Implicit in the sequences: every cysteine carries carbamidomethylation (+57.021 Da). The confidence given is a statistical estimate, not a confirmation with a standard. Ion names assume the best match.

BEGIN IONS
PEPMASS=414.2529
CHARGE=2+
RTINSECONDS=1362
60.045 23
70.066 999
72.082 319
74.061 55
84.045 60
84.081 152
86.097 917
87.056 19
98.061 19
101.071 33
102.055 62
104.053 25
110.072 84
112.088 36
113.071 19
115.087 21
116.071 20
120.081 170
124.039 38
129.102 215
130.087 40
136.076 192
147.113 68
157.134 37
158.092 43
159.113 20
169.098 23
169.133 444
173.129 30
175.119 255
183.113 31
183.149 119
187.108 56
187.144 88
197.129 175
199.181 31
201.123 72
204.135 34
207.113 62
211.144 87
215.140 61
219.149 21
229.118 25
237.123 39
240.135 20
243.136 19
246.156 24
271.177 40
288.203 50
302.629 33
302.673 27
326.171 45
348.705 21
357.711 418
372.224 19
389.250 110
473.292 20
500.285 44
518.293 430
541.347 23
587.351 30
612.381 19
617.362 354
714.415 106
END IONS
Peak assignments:
- immonium P, 70.07
- immonium L/I, 86.10
- int. PV-CO, 169.13
- y4, 518.29
- y6 2+, 357.71
- y5, 617.36
- immonium V, 72.08
- y1, 175.12
- int. PV, 197.13
- a2, 183.15
- y3, 389.25
- y6, 714.42
- int. TL-CO, 187.14
- b2, 211.14
- int. VE-CO, 201.12
- immonium E, 102.06
- int. TL, 215.14
- immonium E-H2O, 84.05
- immonium T, 74.06
- y2, 288.20
- int. PVE, 326.17
- y4-H2O, 500.29
- y1-NH3, 158.09
- y2-NH3, 271.18
- immonium R-NH3, 112.09
- int. VE, 229.12
- y6-H2O 2+, 348.71
- y3-NH3, 372.22
Candidate sequences:
* LPVETLR (0.99)
Formula: C37H66N10O11
Intensity explained: 76%
Source protein: Epidermal growth factor receptor substrate (A0A068Y125)
Taxon: Echinococcus multilocularis
Observed mass: 826.491 Da

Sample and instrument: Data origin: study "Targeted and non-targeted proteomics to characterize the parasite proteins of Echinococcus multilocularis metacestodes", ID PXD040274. This one is from Echinococcus multilocularis. Experimental condition: material: metacestode vesicle tissue; method: nanoLC C18, Q Exactive, data-dependent label-free. Digestion was done with trypsin. Fragmentation was carried out by HCD.